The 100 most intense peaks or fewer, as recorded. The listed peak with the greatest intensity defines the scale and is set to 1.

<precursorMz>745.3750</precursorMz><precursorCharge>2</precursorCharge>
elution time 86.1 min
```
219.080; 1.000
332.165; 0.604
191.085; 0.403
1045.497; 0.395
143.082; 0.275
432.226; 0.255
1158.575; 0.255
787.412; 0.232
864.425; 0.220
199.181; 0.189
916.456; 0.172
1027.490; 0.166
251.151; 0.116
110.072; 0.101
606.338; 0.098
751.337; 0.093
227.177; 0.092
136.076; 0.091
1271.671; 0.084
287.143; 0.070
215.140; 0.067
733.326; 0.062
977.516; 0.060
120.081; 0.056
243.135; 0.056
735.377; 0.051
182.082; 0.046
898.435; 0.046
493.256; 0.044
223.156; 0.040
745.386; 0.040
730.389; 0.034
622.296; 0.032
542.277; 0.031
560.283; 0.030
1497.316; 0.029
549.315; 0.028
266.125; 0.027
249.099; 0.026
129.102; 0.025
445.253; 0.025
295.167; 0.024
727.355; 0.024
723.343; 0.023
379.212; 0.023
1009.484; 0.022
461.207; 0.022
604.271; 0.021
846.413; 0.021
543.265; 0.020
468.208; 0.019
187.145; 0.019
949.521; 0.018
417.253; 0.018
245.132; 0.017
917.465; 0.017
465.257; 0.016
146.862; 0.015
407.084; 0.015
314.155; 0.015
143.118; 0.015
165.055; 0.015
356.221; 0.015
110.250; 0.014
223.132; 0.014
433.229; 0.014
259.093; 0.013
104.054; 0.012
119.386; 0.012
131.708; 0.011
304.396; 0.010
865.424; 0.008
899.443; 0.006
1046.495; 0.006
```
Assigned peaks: y1 182.08, y2 295.17, y3 432.23, y4 560.28, y6 730.39, y7 787.41, y8 916.46, y9 1045.50, y10 1158.58, y11 1271.67, b2 219.08, b3 332.17, b4 445.25, y4-H2O 542.28, y9-H2O 1027.49, b3-H2O 314.16, a2 191.09, a4 417.25, LI-CO internal 199.18, IE-CO internal 215.14, HL-CO internal 223.16, LI internal 227.18, IE internal 243.14, ML internal 245.13, HL internal 251.15, EE internal 259.09, QH internal 266.13, LIE internal 356.22, LQH internal 379.21, immonium M 104.05, immonium H 110.07, immonium Y 136.08, y3 isotope 433.23, y8 isotope 917.47, y9 isotope 1046.50
Possible sequences:
- SMLIEEGGLQHLY, 99%
Intensity explained: 74%
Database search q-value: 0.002
From protein: Protein zyg-11 homolog B (ZYG11B, Q9C0D3)
Protein positions: 687-699
Precursor neutral mass: 1488.735 Da

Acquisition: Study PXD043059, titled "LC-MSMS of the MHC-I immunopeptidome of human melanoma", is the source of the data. The sample is from Homo sapiens. Sample details: extract: MHC class I immunoprecipitated peptides. The peptides were not produced by a protease digestion step. Analysis was carried out on orbitrap.